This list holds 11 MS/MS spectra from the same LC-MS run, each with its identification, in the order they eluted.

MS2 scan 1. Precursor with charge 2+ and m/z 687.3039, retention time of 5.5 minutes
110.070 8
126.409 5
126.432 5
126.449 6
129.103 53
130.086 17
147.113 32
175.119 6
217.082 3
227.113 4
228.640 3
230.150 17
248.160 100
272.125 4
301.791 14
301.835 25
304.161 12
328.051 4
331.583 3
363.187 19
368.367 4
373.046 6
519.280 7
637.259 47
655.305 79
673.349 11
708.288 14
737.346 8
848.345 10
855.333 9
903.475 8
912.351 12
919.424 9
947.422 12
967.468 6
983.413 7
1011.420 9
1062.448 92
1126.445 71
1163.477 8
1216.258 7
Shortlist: {"SRDYDAM[Oxidation]GVDTK": "firm"}
Matched intensity: 80% | Bond coverage: 7 of 11 | Order not shown by the fragments: S1-D5
Ion assignments: y1-H2O+ 129.103; y1-NH3+ 130.086; y1+ 147.113; int DT 217.082; b2-NH3+ 227.113; y2-H2O+ 230.150; y2+ 248.160; int GVD 272.125; y3+ 363.187; y5+ 519.280; b5+ 637.259; parent-CH4SO++ 655.305; y7-CH4SO+ 673.349; b6+ 708.288; y7+ 737.346; b7+ 855.333; b8+ 912.351; b9-CH4SO+ 947.422; b9+ 1011.420; b10-CH4SO+ 1062.448; b10+ 1126.445

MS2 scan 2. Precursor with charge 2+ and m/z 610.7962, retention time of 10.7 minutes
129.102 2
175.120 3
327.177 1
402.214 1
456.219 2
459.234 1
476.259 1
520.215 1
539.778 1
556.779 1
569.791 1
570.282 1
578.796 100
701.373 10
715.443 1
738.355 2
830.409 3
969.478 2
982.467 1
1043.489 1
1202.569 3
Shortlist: {"SM[Oxidation]REPGAGPFR": "good"}
Matched intensity: 90% | Bond coverage: 4 of 10 | Order not shown by the fragments: S1-R3, P5-A7, G8-F10
Ion assignments: y1+ 175.120; b3-CH4SO+ 327.177; y3-NH3+ 402.214; b4-CH4SO+ 456.219; y4-NH3+ 459.234; y4+ 476.259; b4+ 520.215; parent-CH4SO++ 578.796; y7+ 701.373; y8+ 830.409; y9-NH3+ 969.478; b10-CH4SO+ 982.467

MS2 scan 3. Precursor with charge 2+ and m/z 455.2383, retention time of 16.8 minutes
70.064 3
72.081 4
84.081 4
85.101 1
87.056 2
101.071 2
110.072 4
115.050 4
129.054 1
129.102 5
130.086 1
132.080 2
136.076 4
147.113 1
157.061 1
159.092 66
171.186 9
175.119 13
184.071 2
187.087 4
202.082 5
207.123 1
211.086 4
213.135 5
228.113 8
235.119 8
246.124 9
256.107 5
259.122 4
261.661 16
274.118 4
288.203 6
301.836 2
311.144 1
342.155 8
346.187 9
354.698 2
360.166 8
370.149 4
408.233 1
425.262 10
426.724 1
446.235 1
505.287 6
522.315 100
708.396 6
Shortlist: {"GGSWPHIR": "firm"}
Matched intensity: 79% | Bond coverage: 7 of 7 | Order not shown by the fragments: none
Ion assignments: imm(P) 70.064; a2+ 87.056; imm(H) 110.072; b2+ 115.050; imm(W) 159.092; y1+ 175.119; b3-H2O+ 184.071; b3+ 202.082; int PH-CO 207.123; int PH 235.119; int SW-CO 246.124; int SW-H2O 256.107; y4++ 261.661; int SW 274.118; y2+ 288.203; y5-NH3++ 346.187; y5++ 354.698; b4-H2O+ 370.149; y3-NH3+ 408.233; y3+ 425.262; y7++ 426.724; parent-H2O++ 446.235; y4-NH3+ 505.287; y4+ 522.315; y5+ 708.396

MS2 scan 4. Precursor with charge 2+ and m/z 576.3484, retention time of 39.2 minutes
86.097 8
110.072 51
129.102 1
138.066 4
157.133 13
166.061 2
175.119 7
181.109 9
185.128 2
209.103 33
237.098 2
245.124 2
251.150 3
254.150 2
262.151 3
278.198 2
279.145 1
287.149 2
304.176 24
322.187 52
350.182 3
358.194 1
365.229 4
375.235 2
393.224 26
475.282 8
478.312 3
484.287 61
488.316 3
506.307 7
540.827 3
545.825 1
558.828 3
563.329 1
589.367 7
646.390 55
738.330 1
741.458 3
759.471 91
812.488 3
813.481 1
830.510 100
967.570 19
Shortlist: {"AIHALGTLLSR": "firm"}
Matched intensity: 96% | Bond coverage: 10 of 10 | Order not shown by the fragments: none
Ion assignments: imm(L/I) 86.097; imm(H) 110.072; a2+ 157.133; y1+ 175.119; int HA-CO 181.109; b2+ 185.128; int HA 209.103; y2-NH3+ 245.124; int IH 251.150; y2+ 262.151; b3-H2O+ 304.176; b3+ 322.187; a4+ 365.229; y3+ 375.235; b4+ 393.224; y9-H2O++ 475.282; a5+ 478.312; y9++ 484.287; y4+ 488.316; b5+ 506.307; y10++ 540.827; b6+ 563.329; y5+ 589.367; y6+ 646.390; y7-H2O+ 741.458; y7+ 759.471; y8-NH3+ 813.481; y8+ 830.510; y9+ 967.570

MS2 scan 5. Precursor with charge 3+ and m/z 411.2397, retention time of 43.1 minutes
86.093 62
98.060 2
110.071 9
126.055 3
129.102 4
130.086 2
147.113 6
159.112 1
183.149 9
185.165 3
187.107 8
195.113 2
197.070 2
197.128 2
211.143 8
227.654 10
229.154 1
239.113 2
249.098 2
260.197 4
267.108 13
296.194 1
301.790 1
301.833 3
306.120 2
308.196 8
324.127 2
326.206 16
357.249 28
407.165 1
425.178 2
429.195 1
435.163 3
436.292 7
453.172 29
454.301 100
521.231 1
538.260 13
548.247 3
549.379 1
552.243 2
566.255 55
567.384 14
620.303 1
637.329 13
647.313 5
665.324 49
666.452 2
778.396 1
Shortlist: {"HEGELVIPPIK": "firm"}
Matched intensity: 78% | Bond coverage: 9 of 10 | Order not shown by the fragments: H1-E2
Ion assignments: imm(H) 110.071; y1-H2O+ 129.102; y1-NH3+ 130.086; y1+ 147.113; int IP-CO 183.149; int PP 195.113; int IP 211.143; y4++ 227.654; a2+ 239.113; b2-H2O+ 249.098; y2+ 260.197; b2+ 267.108; b3-H2O+ 306.120; int IPP 308.196; b3+ 324.127; y3+ 357.249; a4+ 425.178; int EGEL 429.195; b4-H2O+ 435.163; y4-H2O+ 436.292; b4+ 453.172; y4+ 454.301; a5+ 538.260; b5-H2O+ 548.247; b5+ 566.255; y5+ 567.384; a6+ 637.329; b6-H2O+ 647.313; b6+ 665.324; y6+ 666.452

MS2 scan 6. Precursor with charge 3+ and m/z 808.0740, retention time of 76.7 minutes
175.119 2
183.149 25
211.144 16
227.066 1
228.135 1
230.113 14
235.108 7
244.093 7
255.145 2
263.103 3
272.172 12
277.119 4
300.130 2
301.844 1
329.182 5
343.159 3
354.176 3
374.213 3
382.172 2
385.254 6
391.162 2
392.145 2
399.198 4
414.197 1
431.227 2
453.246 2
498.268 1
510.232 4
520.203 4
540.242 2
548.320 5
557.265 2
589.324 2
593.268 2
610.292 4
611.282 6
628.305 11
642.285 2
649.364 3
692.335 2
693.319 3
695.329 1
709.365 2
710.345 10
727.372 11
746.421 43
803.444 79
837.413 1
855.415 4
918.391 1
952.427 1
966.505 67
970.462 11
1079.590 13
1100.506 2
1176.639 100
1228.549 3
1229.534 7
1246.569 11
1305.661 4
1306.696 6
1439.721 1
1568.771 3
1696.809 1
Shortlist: {"TQVGGNAVQDFEPLYGPTYLPR": "firm"}
Matched intensity: 90% | Bond coverage: 16 of 21 | Order not shown by the fragments: T1-Q2, G4-N6, Q9-D10, F11-E12
Ion assignments: y1+ 175.119; int PL-CO 183.149; int PL 211.144; int QV 228.135; b2+ 230.113; int DF-CO 235.108; int QD 244.093; y2-NH3+ 255.145; int DF 263.103; y2+ 272.172; int FE 277.119; int GGNA 300.130; b3+ 329.182; int VQD 343.159; y3+ 385.254; int QDF 391.162; int DFE 392.145; int AVQD 414.197; int PLYG 431.227; int QDFE 520.203; b6-NH3+ 540.242; y4+ 548.320; b6+ 557.265; b7-H2O+ 610.292; b7-NH3+ 611.282; b7+ 628.305; y5+ 649.364; b8-H2O+ 709.365; b8-NH3+ 710.345; b8+ 727.372; y6+ 746.421; y7+ 803.444; b9-H2O+ 837.413; y8+ 966.505; b10+ 970.462; y9+ 1079.590; b11-NH3+ 1100.506; y10+ 1176.639; b12-H2O+ 1228.549; b12-NH3+ 1229.534; b12+ 1246.569

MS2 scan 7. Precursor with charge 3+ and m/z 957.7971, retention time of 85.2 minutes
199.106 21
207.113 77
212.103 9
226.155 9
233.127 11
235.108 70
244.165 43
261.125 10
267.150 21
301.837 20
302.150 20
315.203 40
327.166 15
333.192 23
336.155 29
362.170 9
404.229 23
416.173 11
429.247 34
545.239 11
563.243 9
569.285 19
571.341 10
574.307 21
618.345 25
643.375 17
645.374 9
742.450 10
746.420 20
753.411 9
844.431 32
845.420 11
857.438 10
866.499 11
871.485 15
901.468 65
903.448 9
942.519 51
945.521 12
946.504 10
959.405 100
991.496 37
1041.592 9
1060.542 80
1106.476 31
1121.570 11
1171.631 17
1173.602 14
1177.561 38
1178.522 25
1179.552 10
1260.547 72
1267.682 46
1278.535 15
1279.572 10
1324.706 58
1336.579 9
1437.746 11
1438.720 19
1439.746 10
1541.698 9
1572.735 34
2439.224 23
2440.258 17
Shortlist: {"ADQTFGSNQDSIAVYTIDAQTGALAWK": "good"}
Matched intensity: 15% | Bond coverage: 9 of 26 | Order not shown by the fragments: A1-T4, G6-V14, Y15-I17, A19-Q20, G22-L24, W26-K27
Ion assignments: y2+ 333.192; y3+ 404.229; b4+ 416.173; b5-H2O+ 545.239; b5+ 563.243; y6+ 645.374; y7+ 746.420; y8-NH3+ 857.438; y9+ 945.521; y10+ 1060.542; y13+ 1437.746; y23-NH3+ 2439.224
Likely also present: HIATYEDEFATLAGDSSAPYTTYGPEVAEVTINPAK (4+, m/z 957.96): y3+ 315.203; y4+ 429.247; y6+ 643.375; y7+ 742.450; y8+ 871.485; b8+ 959.405; y10+ 1041.592; b9+ 1106.476; y12+ 1267.682; y13+ 1324.706

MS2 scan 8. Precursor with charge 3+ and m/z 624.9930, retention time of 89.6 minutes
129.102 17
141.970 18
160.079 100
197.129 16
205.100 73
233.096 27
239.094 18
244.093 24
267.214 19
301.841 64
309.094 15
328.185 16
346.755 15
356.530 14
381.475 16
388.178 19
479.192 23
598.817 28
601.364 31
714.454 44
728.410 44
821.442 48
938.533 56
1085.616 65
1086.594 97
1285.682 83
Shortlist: {"MTDAGLAQFSHLLEALR": "good"}
Matched intensity: 35% | Bond coverage: 5 of 16 | Order not shown by the fragments: M1-T2, D3-Q8, S10-H11, L13-R17
Ion assignments: a2+ 205.100; b2+ 233.096; int DAG 244.093; y10-NH3++ 598.817; y5+ 601.364; y6+ 714.454; y8+ 938.533; y9+ 1085.616

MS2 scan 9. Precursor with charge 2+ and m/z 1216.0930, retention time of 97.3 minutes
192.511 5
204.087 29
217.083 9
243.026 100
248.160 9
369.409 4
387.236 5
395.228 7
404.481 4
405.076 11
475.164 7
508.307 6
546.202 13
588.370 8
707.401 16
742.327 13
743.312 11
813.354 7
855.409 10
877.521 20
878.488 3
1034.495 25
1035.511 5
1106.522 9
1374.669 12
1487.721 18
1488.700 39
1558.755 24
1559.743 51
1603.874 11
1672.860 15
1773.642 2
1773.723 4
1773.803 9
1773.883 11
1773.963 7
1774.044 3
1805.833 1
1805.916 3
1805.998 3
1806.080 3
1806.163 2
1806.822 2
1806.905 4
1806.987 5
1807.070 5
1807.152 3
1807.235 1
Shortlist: {"SEEEALTLANDSMYGLGAALFTK": "good"}
Matched intensity: 26% | Bond coverage: 10 of 22 | Order not shown by the fragments: S1-E2, L6-L8, N10-Y14, G15-L16, G17-A19, T22-K23
Ion assignments: b2+ 217.083; y2+ 248.160; y3+ 395.228; b4+ 475.164; y4+ 508.307; b5+ 546.202; y7+ 707.401; b7-H2O+ 742.327; b8-H2O+ 855.409; y9+ 877.521; y14+ 1487.721; y15+ 1558.755

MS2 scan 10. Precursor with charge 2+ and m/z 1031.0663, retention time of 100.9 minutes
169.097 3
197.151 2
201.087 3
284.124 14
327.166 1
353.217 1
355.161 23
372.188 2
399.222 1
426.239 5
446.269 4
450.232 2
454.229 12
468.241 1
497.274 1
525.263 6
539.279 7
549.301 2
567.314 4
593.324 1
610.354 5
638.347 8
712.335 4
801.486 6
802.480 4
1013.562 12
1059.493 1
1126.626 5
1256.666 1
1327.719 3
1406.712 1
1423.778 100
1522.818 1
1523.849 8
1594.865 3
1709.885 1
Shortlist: {"LAPADAVPAELPDLLEGITR": "good"}
Matched intensity: 79% | Bond coverage: 8 of 19 | Order not shown by the fragments: L1-A4, P8-E10, P12-D13, L14-E16, G17-R20
Ion assignments: int AP 169.097; int AE 201.087; int PAD 284.124; b4+ 353.217; int APAD 355.161; y4+ 446.269; b5-H2O+ 450.232; int PADAV 454.229; b5+ 468.241; b6+ 539.279; a7+ 610.354; b7+ 638.347; y7+ 801.486; y9+ 1013.562; y10+ 1126.626; y13+ 1423.778; y14+ 1522.818

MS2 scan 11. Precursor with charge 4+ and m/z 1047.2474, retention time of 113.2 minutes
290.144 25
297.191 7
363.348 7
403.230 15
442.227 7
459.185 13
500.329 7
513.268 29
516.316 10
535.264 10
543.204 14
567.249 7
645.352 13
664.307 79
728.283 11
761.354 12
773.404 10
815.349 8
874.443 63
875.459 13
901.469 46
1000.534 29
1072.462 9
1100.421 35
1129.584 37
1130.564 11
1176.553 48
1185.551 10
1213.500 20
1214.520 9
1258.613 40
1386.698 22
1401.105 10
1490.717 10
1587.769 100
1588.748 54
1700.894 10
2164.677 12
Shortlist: {"AAAGLEPPPGWEPLPGDTGDGQGWELPTMEEVQQELIDR": "good"}
Matched intensity: 65% | Bond coverage: 14 of 38 | Order not shown by the fragments: A1-E6, P7-E12, P13-L14, P15-L26, T28-M29, D38-R39
Ion assignments: y2+ 290.144; y3+ 403.230; y7-H2O++ 442.227; int PTME 459.185; b6+ 513.268; y4+ 516.316; int PPPGW 535.264; int PGDTGD 543.204; int PPGWE 567.249; y5+ 645.352; int PPPGWE 664.307; y6+ 773.404; y7+ 901.469; y8+ 1000.534; y9+ 1129.584; b12+ 1176.553; y10+ 1258.613; b14+ 1386.698; y12+ 1490.717; y13+ 1587.769

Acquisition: The sample was obtained from Sordaria macrospora. Conditions of this sample: strain: R19027 (wild type); genotype: wild type; genome: PRJNA391581; material: mycelium; time: 7 days; medium: BMM liquid medium; method: trypsin digestion, pH 8. Proteolysis was carried out with trypsin.